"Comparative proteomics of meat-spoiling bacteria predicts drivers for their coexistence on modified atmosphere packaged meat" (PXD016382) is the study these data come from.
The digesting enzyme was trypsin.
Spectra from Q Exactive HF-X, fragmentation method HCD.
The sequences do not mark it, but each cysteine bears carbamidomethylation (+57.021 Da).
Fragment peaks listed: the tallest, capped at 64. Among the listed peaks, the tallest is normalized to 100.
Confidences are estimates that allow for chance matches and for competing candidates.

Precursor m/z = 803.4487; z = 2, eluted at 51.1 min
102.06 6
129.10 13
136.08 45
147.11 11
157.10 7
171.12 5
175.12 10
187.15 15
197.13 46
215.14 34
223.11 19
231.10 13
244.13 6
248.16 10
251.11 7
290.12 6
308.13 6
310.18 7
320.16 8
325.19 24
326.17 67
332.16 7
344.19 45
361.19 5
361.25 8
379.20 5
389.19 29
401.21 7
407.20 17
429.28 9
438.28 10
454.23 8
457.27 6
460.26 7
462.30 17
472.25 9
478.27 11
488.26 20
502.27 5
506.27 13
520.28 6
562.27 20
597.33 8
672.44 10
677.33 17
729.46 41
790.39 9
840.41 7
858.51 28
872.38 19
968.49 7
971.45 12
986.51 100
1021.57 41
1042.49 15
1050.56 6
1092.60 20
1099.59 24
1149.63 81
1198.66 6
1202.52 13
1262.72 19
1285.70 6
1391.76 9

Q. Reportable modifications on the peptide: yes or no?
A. No modifications to list.

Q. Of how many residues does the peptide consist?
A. 15 residues.

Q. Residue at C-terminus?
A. K (lysine).

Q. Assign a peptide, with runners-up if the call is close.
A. ITEIGAYEGPITLTK - almost certain

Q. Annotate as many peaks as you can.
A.
102.06	immonium E
129.10	y1-H2O
136.08	immonium Y
147.11	y1
171.12	internal IG
187.15	a2
197.13	b2-H2O
215.14	b2
231.10	internal TE
248.16	y2
326.17	b3-H2O
344.19	b3
361.25	y3
401.21	internal TEIG
429.28	a4
457.27	b4
462.30	y4
672.44	y6
729.46	y7
858.51	y8
1021.57	y9
1092.60	y10
1149.63	y11
1262.72	y12
1391.76	y13
Probable second peptide in the scan: VGYSVIPVLDHDYK, charge 2, m/z 802.93; its peaks: b2 157.10, y2 310.18, b3 320.16, b4 407.20, b5 506.27, y4 562.27, y6 790.39, y8 986.51, y9 1099.59, y10 1198.66, y11 1285.70